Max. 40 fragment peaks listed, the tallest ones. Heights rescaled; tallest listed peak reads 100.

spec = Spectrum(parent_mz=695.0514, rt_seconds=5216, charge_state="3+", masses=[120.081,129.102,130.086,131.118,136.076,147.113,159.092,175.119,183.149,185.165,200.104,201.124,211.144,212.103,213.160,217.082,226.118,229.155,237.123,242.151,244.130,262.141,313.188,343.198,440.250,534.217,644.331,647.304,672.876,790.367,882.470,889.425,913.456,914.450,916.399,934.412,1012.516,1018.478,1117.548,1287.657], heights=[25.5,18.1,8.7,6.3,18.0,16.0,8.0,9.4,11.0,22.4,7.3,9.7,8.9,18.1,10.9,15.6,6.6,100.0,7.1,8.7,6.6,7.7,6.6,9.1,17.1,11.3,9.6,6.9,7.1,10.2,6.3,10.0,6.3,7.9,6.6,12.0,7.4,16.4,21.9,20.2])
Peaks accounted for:
- y1, 175.119
- a2, 185.165
- b2, 213.160
- internal-AIG, 242.151
- internal-AAIG, 313.188
- internal-SLAA, 343.198
- y12^2, 644.331
- y7, 790.367
- y9, 1018.478
- y10, 1117.548
- y12, 1287.657
Best hit: VLQSLAAIGIVEVDEEKGGR, 0.90
Mods: none
Chemical formula: C90H155N25O31
Calculated monoisotopic mass: 2082.1321 Da
Error: +0.1 ppm
Intensity explained: 27%
Bonds covered: 6 of 19
Residues whose order the peaks leave open: V1-L2, Q3-I8, G9-I10, E12-V13, D14-G19

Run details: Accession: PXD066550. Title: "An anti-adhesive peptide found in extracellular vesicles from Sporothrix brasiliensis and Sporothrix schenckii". This sample is of Sporothrix sp. origin. Digestion was done with trypsin. Note that the data were acquired on Orbitrap Exploris 480 with HCD fragmentation.